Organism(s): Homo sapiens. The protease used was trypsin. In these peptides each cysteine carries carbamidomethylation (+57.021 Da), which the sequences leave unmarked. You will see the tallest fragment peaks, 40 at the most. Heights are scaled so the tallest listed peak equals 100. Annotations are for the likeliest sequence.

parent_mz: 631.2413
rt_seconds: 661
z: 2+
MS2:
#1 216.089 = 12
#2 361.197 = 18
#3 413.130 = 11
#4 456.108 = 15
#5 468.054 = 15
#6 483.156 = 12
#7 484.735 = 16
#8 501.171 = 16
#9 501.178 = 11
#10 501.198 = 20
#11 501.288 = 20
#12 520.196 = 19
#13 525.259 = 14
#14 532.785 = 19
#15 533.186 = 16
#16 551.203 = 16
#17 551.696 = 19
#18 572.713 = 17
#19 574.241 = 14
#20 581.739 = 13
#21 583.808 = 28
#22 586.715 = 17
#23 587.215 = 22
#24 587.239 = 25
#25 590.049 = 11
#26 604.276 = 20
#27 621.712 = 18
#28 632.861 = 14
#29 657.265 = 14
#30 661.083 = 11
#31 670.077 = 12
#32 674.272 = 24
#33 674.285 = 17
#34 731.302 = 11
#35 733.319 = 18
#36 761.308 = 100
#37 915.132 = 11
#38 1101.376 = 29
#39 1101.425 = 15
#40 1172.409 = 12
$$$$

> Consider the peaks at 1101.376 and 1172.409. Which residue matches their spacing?
The separation is 71.033, consistent with alanine (A) at residue mass 71.037.

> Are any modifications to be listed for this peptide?
Yes. Modification entry: phosphorylation on Y9.

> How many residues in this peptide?
Length: 11 residues.

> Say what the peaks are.
501.171 y4+
587.239 b5+
674.272 b6+ +S
761.308 b7+ +S
1101.376 b9+ +PY(+79.97)
551.203 b9++
1172.409 b10+ +A
586.715 b10++
587.215 y10-NH3++

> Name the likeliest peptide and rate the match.
ADRDESSPY(+79.97)AA, probability 99%

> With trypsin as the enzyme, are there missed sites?
The sequence shows 1: after R3.

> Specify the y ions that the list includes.
y4.

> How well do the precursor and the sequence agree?
Since the calculated m/z is 631.2403, the error works out to +1.6 ppm.